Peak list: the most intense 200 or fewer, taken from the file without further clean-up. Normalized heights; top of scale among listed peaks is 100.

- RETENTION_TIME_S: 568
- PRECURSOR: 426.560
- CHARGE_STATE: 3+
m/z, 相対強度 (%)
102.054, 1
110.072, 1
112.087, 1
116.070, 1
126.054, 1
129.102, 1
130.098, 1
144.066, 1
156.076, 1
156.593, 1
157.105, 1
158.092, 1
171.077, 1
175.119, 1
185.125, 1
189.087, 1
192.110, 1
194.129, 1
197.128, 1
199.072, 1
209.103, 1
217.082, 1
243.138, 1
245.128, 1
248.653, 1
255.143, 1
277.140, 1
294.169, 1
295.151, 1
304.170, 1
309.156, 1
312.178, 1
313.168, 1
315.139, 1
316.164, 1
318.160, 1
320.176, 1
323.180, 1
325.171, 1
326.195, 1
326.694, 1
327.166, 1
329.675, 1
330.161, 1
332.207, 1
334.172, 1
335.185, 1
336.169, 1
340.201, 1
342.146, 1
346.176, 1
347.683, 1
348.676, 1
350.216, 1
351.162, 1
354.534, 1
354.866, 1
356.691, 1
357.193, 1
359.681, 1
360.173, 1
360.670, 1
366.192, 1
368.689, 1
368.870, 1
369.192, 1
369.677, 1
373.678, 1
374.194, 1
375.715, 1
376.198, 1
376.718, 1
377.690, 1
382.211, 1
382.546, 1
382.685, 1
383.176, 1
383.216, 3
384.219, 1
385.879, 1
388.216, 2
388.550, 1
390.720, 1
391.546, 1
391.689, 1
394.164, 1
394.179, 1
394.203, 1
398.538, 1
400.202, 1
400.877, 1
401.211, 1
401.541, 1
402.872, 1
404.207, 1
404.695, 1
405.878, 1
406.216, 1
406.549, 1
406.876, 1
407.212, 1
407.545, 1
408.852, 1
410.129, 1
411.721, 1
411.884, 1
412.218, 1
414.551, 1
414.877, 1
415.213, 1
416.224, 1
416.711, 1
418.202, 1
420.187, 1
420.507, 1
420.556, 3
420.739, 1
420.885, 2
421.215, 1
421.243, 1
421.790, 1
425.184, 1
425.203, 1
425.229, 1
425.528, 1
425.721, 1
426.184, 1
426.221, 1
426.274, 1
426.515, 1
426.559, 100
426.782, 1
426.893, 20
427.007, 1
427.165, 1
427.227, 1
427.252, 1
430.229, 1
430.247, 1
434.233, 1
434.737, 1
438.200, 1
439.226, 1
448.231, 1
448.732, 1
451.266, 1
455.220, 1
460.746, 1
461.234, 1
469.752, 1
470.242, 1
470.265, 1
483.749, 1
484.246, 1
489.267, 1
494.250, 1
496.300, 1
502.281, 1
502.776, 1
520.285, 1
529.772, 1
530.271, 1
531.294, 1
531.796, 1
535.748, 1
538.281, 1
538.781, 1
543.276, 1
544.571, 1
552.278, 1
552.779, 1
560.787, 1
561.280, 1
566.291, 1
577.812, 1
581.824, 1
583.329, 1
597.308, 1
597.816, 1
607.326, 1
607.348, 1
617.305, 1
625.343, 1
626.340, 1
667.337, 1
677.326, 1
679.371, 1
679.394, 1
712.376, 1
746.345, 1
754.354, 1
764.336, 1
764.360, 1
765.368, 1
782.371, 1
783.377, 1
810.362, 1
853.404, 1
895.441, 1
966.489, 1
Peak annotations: y_1 175.119, y_2 312.178, y_2^2 156.593, y_3 383.216, y_3^2 192.110, y_4 496.300, y_4^2 248.653, y_5 625.343, y_5^2 313.168, y_6 712.376, y_6^2 356.691, y_7^2 420.739, y_9^2 581.824, y_9^3 388.216, b_5^2 327.166, b_6 782.371, b_6^2 391.689, b_7^2 448.231, b_8 966.489, b_8^2 483.749, b_9^2 552.278, y_1-NH3 158.092, y_2-H2O 294.169, y_2-NH3 295.151, y_3-NH3 366.192, y_5-H2O 607.326, y_5-H2O^2 304.170, y_6-H2O^2 347.683, b_5-H2O^2 318.160, b_6-H2O 764.360, b_6-H2O^2 382.685, b_6-NH3^2 383.176, b_7-H2O^2 439.226, b_9-H2O^2 543.276, precursor-H2O^3 420.556, precursor^3 426.559, int. SE-CO 189.087, int. SE-H2O 199.072, int. AH 209.103, int. SE 217.082, int. KH(cam) 323.180, imm E 102.054, imm H 110.072, imm R-NH3 112.087, y_6^2+i 357.193, y_3+i 384.219, y_9^3+i 388.550, y_7^2+i 421.243, precursor^3+i 426.893, precursor^3+2i 427.227, b_7^2+i 448.732, b_8^2+i 484.246, b_9^2+i 552.779, b_6-H2O+i 765.368, b_6+i 783.377
Ranked matches:
  DKH(cam)KSEIAHR (confidence 15%)
  (cam)-DKHKSEIAHR (confidence 15%)
  DK(cam)HKSEIAHR (confidence 10%)
The peaks do not settle the modification site.
Precursor neutral mass: 1276.658 Da

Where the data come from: The proteins underwent trypsin digestion. Fragmentation = HCD.